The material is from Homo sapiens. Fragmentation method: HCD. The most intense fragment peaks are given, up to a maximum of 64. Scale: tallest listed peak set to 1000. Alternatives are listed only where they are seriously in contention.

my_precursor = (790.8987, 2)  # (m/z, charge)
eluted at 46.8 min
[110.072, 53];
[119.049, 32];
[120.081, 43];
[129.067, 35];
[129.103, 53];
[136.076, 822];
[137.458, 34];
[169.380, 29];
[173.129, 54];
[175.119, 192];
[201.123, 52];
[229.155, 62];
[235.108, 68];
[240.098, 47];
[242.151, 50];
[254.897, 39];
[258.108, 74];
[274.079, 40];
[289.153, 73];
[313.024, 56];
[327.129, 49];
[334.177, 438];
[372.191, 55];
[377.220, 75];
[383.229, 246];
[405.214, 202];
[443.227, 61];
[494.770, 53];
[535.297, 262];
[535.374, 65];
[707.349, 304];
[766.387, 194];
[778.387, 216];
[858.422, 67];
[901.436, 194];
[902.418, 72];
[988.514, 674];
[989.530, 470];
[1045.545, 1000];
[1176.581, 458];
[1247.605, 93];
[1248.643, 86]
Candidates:
1) GLYAMGPLAGDNFVR (99%)
PTMs: none; Calculated monoisotopic mass: 1579.7817 Da; Precursor mass error: +0.7 ppm; Share of listed intensity explained: 68%; Bonds covered: 8 of 14; From protein: Oxidative stress-induced growth inhibitor 1 (OSGIN1, Q9UJX0); Protein positions: 441-455; Measured neutral mass: 1579.783 Da
Identified fragments: 120.081: imm. F, 129.067: int(AG), 136.076: imm. Y, 175.119: y1, 235.108: int(YA), 242.151: int(LAG), 334.177: b3, 377.220: a4, 405.214: b4, 494.770: y9 2+, 535.297: y4, 707.349: y6, 778.387: y7, 988.514: y9, 1045.545: y10, 1176.581: y11